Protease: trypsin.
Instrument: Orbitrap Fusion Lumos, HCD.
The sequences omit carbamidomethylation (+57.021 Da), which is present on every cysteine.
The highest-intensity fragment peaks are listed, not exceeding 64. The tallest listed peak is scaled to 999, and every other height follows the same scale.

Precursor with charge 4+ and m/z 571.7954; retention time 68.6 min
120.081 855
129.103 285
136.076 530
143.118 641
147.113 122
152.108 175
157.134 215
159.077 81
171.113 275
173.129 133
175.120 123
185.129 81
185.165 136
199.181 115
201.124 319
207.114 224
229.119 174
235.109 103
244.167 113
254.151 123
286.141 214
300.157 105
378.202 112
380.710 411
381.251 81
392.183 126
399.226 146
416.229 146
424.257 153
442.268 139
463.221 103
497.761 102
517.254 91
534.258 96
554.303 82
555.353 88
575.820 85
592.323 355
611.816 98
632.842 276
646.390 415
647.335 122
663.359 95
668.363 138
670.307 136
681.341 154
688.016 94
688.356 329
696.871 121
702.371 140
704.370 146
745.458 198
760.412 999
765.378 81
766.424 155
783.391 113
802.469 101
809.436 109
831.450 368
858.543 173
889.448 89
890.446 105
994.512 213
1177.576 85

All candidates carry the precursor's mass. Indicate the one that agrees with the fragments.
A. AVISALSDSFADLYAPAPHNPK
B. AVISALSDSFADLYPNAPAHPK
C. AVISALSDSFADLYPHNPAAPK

Final answer: A, AVISALSDSFADLYAPAPHNPK. Matched b and y ions: 17 for A, 13 for B and 13 for C.

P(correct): 0.99
Annotated peaks: 120.08 = imm F | 129.10 = y1-H2O | 136.08 = imm Y | 143.12 = a2 | 147.11 = y1 | 157.13 = int. AL-CO | 159.08 = int. SA | 171.11 = b2 | 173.13 = int. IS-CO | 185.13 = int. AL | 201.12 = int. IS | 207.11 = int. SF-CO | 229.12 = int. DL | 235.11 = int. SF | 244.17 = y2 | 300.16 = int. ADL | 380.71 = y7++ | 392.18 = int. DLY | 416.23 = y8++ | 424.26 = b5-H2O | 442.27 = b5 | 463.22 = int. ADLY | 497.76 = y9++ | 517.25 = int. PAPHN | 554.30 = y10++ | 555.35 = b6 | 592.32 = y5 | 611.82 = y11++ | 647.34 = y12++ | 663.36 = y6 | 760.41 = y7 | 831.45 = y8 | 994.51 = y9 | 1177.58 = b12